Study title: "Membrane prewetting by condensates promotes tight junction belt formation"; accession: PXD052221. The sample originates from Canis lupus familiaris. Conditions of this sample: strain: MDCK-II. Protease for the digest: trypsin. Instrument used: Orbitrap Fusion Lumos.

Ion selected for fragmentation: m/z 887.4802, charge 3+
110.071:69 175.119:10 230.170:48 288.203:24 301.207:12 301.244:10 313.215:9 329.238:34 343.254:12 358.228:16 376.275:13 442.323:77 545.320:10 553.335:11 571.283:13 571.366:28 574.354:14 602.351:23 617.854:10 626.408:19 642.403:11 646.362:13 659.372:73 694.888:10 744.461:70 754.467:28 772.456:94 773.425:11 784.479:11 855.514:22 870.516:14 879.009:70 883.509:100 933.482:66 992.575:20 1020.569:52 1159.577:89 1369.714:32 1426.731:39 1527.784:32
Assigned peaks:
* 175.119 = y1 +R
* 288.203 = y2 +I
* 933.482 = y8
* 1159.577 = y10 +PE
* 1369.714 = y12 +PL
* 1426.731 = y13 +G
* 1527.784 = y14 +T
* 329.238 = b1 +(tmt)-V
* 442.323 = b2 +I
* 626.408 = b4 +PS
* 754.467 = b5 +Q
* 883.509 = b6 +E
* 1020.569 = b7 +H
* 617.854 = b9^2 +LT
* 646.362 = b10^2 +G
* 694.888 = b11^2 +P
* 571.283 = y5-17
* 301.244 = a1
* 855.514 = a6
* 992.575 = a7
* 110.071 = imm(H)
* 230.170 = tag ion
Suggested sequence: (tmt)-VIPSQEHLTGPLPEPFTNGEIR - 0.99
PTMs: a TMT 6/10/11-plex tag on the N-terminus
Molecular formula: C117[13C]4H191N30[15N]O36
Error: +0.6 ppm
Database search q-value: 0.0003
Order not fixed by the main ion series: P3-S4, P13-E14, P15-E20